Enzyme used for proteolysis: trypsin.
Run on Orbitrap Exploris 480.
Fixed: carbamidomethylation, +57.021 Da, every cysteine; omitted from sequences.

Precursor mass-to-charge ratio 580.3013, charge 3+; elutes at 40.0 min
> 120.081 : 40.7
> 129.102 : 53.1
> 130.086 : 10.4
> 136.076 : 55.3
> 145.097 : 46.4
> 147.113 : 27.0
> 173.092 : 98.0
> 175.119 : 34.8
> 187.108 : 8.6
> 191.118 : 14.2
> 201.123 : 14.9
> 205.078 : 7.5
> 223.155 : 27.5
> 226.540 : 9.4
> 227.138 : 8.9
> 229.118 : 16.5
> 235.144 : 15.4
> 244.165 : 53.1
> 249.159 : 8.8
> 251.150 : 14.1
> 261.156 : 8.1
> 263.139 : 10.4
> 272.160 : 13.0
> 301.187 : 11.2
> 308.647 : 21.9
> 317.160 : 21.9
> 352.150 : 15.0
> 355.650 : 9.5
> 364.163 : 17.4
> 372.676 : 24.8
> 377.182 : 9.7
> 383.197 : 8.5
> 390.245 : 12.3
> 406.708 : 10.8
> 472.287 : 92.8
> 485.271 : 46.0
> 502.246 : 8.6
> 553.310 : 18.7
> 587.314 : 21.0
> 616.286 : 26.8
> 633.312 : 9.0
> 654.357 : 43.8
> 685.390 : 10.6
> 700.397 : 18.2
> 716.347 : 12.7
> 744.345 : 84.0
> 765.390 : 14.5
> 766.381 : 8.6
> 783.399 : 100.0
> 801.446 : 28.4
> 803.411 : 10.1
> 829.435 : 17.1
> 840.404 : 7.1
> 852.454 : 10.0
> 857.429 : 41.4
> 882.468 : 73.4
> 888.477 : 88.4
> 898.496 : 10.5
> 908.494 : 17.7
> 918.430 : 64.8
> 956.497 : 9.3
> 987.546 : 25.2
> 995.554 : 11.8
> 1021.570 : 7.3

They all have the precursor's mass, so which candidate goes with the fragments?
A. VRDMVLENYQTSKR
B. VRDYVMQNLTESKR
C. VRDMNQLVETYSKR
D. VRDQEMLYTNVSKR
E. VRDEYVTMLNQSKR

C, VRDMNQLVETYSKR.

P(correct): 0.99
Interpreted peaks: b2-NH3(2+) at 120.081, immonium Y at 136.076, y1 at 175.119, b5(2+) at 308.647, TYS internal at 352.150, b6-NH3(2+) at 364.163, b6(2+) at 372.676, y6-H2O(2+) at 383.197, y3 at 390.245, b4 at 502.246, y4 at 553.310, b5 at 616.286, y5 at 654.357, a6 at 716.347, b6 at 744.345, y6-H2O at 765.390, y6 at 783.399, a7 at 829.435, b7-NH3 at 840.404, b7 at 857.429, y7 at 882.468, b8 at 956.497, y8 at 995.554